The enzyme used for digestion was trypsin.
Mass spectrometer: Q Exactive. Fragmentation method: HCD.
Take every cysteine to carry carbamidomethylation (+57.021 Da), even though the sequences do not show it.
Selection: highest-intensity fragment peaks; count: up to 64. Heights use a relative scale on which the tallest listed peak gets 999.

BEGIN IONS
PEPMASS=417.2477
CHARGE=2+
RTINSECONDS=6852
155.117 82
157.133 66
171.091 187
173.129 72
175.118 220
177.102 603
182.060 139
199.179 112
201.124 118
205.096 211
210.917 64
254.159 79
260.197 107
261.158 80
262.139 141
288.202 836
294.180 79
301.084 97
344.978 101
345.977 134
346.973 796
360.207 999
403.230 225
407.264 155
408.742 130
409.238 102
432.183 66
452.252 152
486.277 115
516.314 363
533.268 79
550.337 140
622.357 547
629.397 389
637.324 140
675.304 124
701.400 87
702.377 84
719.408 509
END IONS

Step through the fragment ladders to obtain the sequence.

Precursor m/z 417.2477 at 2+ works out to 832.481 Da neutral mass.

The y-ion series, read from the C-terminus, with a start of 19.018 (water plus a proton):
y1 175.118: +156.100 = R
y2 288.202: +113.084 = L/I
y3 403.230: +115.028 = D
y4 516.314: +113.084 = L/I
y5 629.397: +113.083 = L/I
Gap from the last y ion to MH+: 204.09 = a mass that would fit F + G

Together the steps give {204.09}LLDLR, with each open stretch written as its mass. Mass does not tell L from I, so L stands for either.

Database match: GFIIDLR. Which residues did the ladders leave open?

204.09 = GF (calculated 204.090)
Total: 832.481 Da calculated, 832.481 Da from the precursor.

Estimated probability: 99%
Identified fragments: y1+ 175.118, y2+ 288.202, y3+ 403.230, y4+ 516.314, y5+ 629.397, b2+ 205.096, a2+ 177.102